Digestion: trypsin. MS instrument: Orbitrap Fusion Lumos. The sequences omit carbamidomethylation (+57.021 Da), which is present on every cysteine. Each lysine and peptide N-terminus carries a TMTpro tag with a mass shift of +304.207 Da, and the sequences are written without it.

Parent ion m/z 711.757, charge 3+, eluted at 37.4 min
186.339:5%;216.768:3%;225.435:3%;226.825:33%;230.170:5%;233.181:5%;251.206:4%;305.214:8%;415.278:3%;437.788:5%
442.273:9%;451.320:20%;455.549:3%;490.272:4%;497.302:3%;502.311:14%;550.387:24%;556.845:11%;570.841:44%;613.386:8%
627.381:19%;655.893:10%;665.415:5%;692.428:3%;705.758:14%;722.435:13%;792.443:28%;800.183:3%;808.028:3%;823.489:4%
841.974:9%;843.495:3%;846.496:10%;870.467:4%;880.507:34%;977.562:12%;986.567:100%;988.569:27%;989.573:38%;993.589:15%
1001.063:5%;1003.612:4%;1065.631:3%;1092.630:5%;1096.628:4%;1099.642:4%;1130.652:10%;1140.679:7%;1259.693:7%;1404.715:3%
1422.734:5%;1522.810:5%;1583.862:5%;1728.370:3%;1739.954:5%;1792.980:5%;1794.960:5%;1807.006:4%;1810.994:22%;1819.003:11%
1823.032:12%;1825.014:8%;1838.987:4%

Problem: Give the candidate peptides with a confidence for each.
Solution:
  HKEHLGTGDVK - almost certain

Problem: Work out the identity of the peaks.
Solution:
| m/z | ion |
|---|---|
| 570.84 | b_4++ |
| 880.51 | y_6 |
| 792.44 | b_9++ |
| 550.39 | y_2 |
| 451.32 | y_1 |
| 627.38 | b_5++ |
| 993.59 | y_7 |
| 705.76 | precursor-H2O+++ |
| 502.31 | b_3++ |
| 722.44 | y_4 |
| 846.50 | y_10++ |
| 655.89 | b_6++ |
| 1130.65 | y_8 |
| 442.27 | b_1 |
| 841.97 | b_10++ |
| 305.21 | tag ion |
| 1140.68 | b_4 |
| 1259.69 | y_9 |
| 437.79 | b_2++ |
| 1583.86 | b_9 |
| 665.42 | y_3 |
| 1003.61 | b_3 |
| 823.49 | y_5 |
| 497.30 | y_7++ |

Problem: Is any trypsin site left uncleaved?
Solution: The sequence shows 1: after K2.

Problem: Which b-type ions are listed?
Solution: b1, b2, b3, b4, b5, b6, b9 and b10.

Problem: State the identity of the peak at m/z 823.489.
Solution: m/z 823.489 is identified as y_5, representing the last 5 residues (TGDVK), charge 1+.